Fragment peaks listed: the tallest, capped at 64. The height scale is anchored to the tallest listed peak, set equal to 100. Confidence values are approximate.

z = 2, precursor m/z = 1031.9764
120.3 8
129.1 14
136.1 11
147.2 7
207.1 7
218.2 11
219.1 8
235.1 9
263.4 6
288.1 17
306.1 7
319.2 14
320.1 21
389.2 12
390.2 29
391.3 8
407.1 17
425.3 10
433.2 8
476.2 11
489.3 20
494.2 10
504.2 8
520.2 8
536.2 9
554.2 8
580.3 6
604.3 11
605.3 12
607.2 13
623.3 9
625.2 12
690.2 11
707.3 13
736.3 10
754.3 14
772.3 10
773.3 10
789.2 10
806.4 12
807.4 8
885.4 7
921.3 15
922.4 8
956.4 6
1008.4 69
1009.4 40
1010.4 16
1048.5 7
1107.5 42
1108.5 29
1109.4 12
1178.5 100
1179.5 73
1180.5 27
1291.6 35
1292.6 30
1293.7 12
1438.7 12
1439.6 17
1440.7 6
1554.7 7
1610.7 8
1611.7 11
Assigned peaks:
1178.5  y12
1179.5  y12 13C
1008.4  y10
1107.5  y11
1009.4  y10 13C
1291.6  y13
1292.6  y13 13C
1108.5  y11 13C
390.2  y4
489.3  y5
288.1  b3-H2O
921.3  y9
319.2  y3
129.1  y1-H2O
754.3  b7-H2O
707.3  y7
607.2  b6-H2O
1438.7  y14
806.4  y8
625.2  b6
218.2  y2
690.2  y7-NH3
604.3  y6
772.3  b7
922.4  y9 13C
1610.7  y16
391.3  y4 13C
807.4  y8 13C
554.2  y11 2+
306.1  b3
147.2  y1
885.4  b8
956.4  b9
Candidate peptides:
1. MSSFGDFIAVSDVCDVATAK | 0.99
Molecular formula: C89H139N21O31S2; Monoisotopic mass: 2061.9387 Da; Explained intensity: 68%; Bonds covered: 16 of 19; Observed mass: 2061.938 Da

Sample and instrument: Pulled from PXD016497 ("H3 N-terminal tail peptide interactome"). Sample species: Xenopus laevis. Experimental condition: material: egg extract; extract: biotinylated H3.3 N-terminal tail peptide pull-down, streptavidin beads. Digest: trypsin. Instrument = Orbitrap Fusion; fragmentation = HCD. Low-resolution MS/MS; allow 0.5 m/z on fragment masses.